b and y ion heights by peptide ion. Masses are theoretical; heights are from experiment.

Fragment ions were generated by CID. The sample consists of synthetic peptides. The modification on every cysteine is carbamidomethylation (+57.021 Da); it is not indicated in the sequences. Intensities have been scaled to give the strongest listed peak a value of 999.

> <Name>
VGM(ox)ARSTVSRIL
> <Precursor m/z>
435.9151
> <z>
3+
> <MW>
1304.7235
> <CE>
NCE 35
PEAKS
(132.102) 4 y1; (157.097) 49 b2; (201.147) 3 y3++; (244.663) 3 y4++; (245.186) 6 y2; (266.139) 22 b5++; (294.197) 32 y5++; (304.133) 19 b3; (309.655) 7 b6++; (344.721) 3 y6++;
(360.179) 75 b7++; (375.170) 7 b4; (388.237) 5 y7++; (401.287) 37 y3; (409.713) 75 b8++; (453.229) 8 b9++; (466.288) 51 y8++; (488.319) 287 y4; (501.806) 247 y9++; (531.271) 31 b5;
(531.280) 31 b10++; (575.324) 523 y10++; (587.388) 150 y5; (587.822) 150 b11++; (603.835) 999 y11++; (618.303) 11 b6; (688.435) 10 y6; (719.350) 52 b7; (775.467) 14 y7; (818.419) 2 b8

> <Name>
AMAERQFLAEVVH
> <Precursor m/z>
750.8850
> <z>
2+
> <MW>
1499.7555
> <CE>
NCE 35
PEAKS
(255.145) 109 y2; (274.122) 2 b3; (344.166) 1 b6++; (354.214) 55 y3; (403.165) 8 b4; (407.727) 1 y7++; (417.700) 3 b7++; (471.756) 5 y8++; (474.242) 25 b8++; (483.256) 54 y4;
(509.761) 70 b9++; (549.806) 53 y9++; (554.293) 79 y5; (559.266) 53 b5; (574.282) 339 b10++; (614.328) 27 y10++; (623.816) 155 b11++; (649.846) 35 y11++; (667.377) 37 y6; (673.350) 28 b12++;
(687.324) 45 b6; (715.366) 11 y12++; (814.446) 20 y7; (834.393) 80 b7; (942.504) 16 y8; (947.477) 230 b8; (1018.514) 169 b9; (1098.605) 11 y9; (1147.556) 331 b10; (1227.648) 3 y10;
(1246.625) 518 b11; (1298.685) 6 y11; (1345.693) 999 b12

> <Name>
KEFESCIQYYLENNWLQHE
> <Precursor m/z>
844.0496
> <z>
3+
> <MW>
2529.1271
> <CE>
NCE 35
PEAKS
(258.145) 13 b2; (285.119) 158 y2; (311.148) 16 b5++; (391.163) 34 b6++; (405.213) 37 b3; (413.178) 150 y3; (447.705) 11 b7++; (470.717) 55 y7++; (526.262) 546 y4; (534.256) 94 b4;
(535.239) 70 y8++; (591.781) 96 y9++; (593.266) 75 b9++; (621.288) 58 b5; (673.312) 97 y10++; (674.798) 317 b10++; (712.341) 339 y5; (731.340) 321 b11++; (781.319) 79 b6; (795.861) 612 b12++;
(826.384) 788 y6; (852.882) 43 b13++; (875.415) 84 y13++; (894.403) 122 b7; (909.904) 493 b14++; (940.427) 407 y7; (955.431) 42 y14++; (998.947) 55 y15++; (1002.943) 999 b15++; (1022.461) 145 b8;
(1059.485) 580 b16++; (1063.468) 64 y16++; (1069.470) 306 y8; (1123.515) 294 b17++; (1182.554) 154 y9; (1185.525) 158 b9; (1192.044) 134 b18++; (1201.523) 43 y18++; (1345.617) 42 y10; (1348.588) 122 b10;
(1461.672) 70 b11; (1508.680) 15 y11; (1590.714) 27 b12; (1704.757) 5 b13

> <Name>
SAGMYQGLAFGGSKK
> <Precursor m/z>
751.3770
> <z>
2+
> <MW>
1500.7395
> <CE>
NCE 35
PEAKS
(216.098) 57 b3; (275.208) 29 y2; (347.138) 130 b4; (362.240) 142 y3; (404.240) 49 y8++; (419.261) 83 y4; (432.751) 20 y9++; (476.283) 291 y5; (496.780) 76 y10++; (510.202) 129 b5;
(578.311) 231 y11++; (623.351) 527 y6; (638.260) 154 b6; (643.832) 340 y12++; (672.342) 820 y13++; (678.324) 96 b14++; (694.388) 677 y7; (695.282) 224 b7; (707.861) 131 y14++; (807.472) 173 y8;
(808.366) 140 b8; (864.494) 999 y9; (879.403) 75 b9; (992.552) 520 y10; (1026.471) 142 b10; (1083.493) 40 b11; (1140.514) 57 b12; (1155.616) 540 y11; (1227.546) 50 b13; (1286.656) 31 y12;
(1343.678) 80 y13; (1355.641) 122 b14

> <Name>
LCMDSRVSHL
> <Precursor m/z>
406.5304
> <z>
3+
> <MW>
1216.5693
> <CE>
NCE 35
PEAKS
(132.102) 16 y1; (135.084) 1 y2++; (228.134) 9 y4++; (269.161) 17 y2; (274.122) 155 b2; (306.185) 9 y5++; (349.701) 999 y6++; (356.193) 33 y3; (405.162) 1 b3; (407.214) 1 y7++;
(431.699) 9 b7++; (455.261) 9 y4; (472.735) 792 y8++; (475.215) 10 b8++; (520.189) 215 b4; (543.745) 184 b9++; (552.750) 617 y9++; (607.221) 2 b5; (611.362) 5 y5; (698.394) 15 y6;
(763.323) 1 b6; (813.421) 6 y7; (862.391) 1 b7; (944.462) 1 y8; (949.423) 3 b8

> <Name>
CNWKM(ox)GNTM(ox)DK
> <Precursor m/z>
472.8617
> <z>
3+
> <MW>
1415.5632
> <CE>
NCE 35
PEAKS
(147.113) 36 y1; (205.091) 7 y3++; (255.615) 14 y4++; (262.140) 21 y2; (275.081) 84 b2; (295.131) 12 b4++; (312.637) 12 y5++; (341.147) 28 y6++; (368.649) 22 b5++; (397.160) 32 b6++;
(409.175) 62 y3; (414.665) 81 y7++; (454.181) 609 b7++; (461.160) 999 b3; (478.712) 87 y8++; (510.223) 126 y4; (571.752) 652 y9++; (578.223) 41 b9++; (589.255) 54 b4; (624.266) 54 y5;
(628.774) 81 y10++; (635.736) 150 b10++; (681.287) 100 y6; (736.291) 8 b5; (793.312) 5 b6; (828.323) 29 y7; (907.355) 2 b7; (1142.497) 2 y9